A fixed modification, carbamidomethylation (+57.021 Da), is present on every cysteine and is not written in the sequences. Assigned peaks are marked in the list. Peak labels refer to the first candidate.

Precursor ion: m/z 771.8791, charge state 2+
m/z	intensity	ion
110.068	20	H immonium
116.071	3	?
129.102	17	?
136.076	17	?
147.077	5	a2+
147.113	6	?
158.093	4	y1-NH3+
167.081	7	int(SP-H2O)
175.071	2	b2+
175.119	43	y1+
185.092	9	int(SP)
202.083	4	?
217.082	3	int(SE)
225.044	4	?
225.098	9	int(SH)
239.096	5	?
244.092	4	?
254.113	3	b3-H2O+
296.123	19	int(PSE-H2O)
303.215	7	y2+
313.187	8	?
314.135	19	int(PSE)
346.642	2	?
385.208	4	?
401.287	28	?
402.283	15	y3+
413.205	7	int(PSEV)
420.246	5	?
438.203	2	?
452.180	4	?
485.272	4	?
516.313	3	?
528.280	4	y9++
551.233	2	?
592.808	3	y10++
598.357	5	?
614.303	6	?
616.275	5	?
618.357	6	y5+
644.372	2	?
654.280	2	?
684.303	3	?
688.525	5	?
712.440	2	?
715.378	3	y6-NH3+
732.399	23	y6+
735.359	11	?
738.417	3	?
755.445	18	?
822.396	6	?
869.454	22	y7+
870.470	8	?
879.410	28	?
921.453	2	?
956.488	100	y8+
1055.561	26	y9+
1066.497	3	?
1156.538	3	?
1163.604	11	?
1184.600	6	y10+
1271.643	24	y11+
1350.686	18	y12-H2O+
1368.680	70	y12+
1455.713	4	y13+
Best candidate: SSPSEVSHNTDVKR
Estimated probability: 0.99
Alternative assignments: n/a
Mods: none | Protein: Putative signal transducing adapter molecule (Stam) (G4VN39) | Residues: 296-309 | Organism: Schistosoma mansoni | Neutral mass: 1541.744 Da

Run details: The sample derives from Schistosoma mansoni. Digestion protease: trypsin.